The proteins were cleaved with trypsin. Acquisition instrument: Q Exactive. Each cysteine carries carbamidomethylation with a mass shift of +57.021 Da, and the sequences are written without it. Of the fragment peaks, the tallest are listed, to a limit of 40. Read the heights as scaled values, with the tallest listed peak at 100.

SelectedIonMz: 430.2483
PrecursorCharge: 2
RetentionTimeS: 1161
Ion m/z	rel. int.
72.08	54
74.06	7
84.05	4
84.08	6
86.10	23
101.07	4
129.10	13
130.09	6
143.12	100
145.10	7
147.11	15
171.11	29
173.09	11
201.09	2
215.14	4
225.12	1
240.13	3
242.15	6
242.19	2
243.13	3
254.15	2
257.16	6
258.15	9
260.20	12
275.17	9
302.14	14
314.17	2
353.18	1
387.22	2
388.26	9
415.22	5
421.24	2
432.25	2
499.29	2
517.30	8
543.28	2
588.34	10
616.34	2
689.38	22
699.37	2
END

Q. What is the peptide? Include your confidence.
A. AVTAELQK
ID confidence: 99%
Also possible: none

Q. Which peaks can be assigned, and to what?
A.
143.12 a2
72.08 immonium V
171.11 b2
86.10 immonium L/I
689.38 y6
147.11 y1
302.14 internal TAE
129.10 y1-H2O
173.09 internal TA
588.34 y5
258.15 y2-NH3
275.17 y2
388.26 y3
517.30 y4
74.06 immonium T
145.10 internal TA-CO
257.16 y2-H2O
130.09 y1-NH3
242.15 internal LQ
84.08 immonium K-NH3
415.22 internal TAEL
101.07 immonium Q
84.05 immonium E-H2O
215.14 internal EL-CO
243.13 internal EL
499.29 y4-H2O
201.09 internal AE
314.17 internal AEL
421.24 p-H2O^2
254.15 b3-H2O
225.12 internal EL-H2O

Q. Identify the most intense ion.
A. m/z 143.12 is identified as a2, representing the first 2 residues (AV), charge 1+, minus CO.